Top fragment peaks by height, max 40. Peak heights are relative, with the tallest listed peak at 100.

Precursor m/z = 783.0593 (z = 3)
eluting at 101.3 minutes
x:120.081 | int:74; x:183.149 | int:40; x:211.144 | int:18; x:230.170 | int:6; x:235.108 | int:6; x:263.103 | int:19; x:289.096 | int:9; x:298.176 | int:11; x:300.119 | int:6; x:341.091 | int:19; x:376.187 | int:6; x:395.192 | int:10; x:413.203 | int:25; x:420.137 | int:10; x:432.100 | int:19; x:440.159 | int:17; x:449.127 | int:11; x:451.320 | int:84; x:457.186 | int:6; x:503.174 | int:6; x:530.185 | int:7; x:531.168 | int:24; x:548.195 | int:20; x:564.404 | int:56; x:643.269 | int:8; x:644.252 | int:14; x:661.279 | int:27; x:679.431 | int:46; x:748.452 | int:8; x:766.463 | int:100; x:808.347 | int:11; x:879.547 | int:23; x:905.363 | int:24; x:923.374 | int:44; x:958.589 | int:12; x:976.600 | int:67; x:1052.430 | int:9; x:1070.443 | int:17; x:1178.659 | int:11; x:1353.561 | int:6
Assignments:
m/z 451.320: y1
m/z 564.404: y2
m/z 679.431: y3
m/z 766.463: y4
m/z 879.547: y5
m/z 976.600: y6
m/z 1178.659: y8
m/z 289.096: b2
m/z 449.127: b3
m/z 548.195: b4
m/z 661.279: b5
m/z 808.347: b6
m/z 923.374: b7
m/z 1070.443: b8
m/z 748.452: y4-H2O
m/z 958.589: y6-H2O
m/z 432.100: b3-NH3
m/z 530.185: b4-H2O
m/z 531.168: b4-NH3
m/z 643.269: b5-H2O
m/z 644.252: b5-NH3
m/z 905.363: b7-H2O
m/z 1052.430: b8-H2O
m/z 1353.561: b11-H2O
m/z 183.149: internal PL-CO
m/z 211.144: internal PL
m/z 235.108: internal FD-CO
m/z 263.103: internal FD
m/z 298.176: internal PLS
m/z 300.119: internal SDP
m/z 376.187: internal LFD
m/z 413.203: internal SDPL
m/z 420.137: internal C[Carbamidomethyl]C[Carbamidomethyl]V
m/z 120.081: immonium F
Top candidate: QC[Carbamidomethyl]C[Carbamidomethyl]VLFDFVSDPLSDLK[TMTpro], 99%
Monoisotopic mass: 2346.1560 Da
Mass error: +0.0 ppm
Share of listed intensity explained: 93%
Precursor neutral mass: 2346.156 Da
Order not shown by the fragments: Q1-C2, S10-D11

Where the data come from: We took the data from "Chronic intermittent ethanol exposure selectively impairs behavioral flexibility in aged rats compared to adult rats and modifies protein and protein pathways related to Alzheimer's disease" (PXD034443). The sample derives from Rattus norvegicus. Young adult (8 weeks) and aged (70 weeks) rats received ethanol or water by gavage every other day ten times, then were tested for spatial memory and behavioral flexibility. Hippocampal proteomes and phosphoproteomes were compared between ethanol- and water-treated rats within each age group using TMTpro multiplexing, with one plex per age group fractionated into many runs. Sample details: material: hippocampus; time: young adult (8 weeks old at start); tmt mix: ethanol gavage and water gavage rats; fraction: 24. Enzyme used for proteolysis: trypsin. Instrument for these spectra: Q Exactive HF.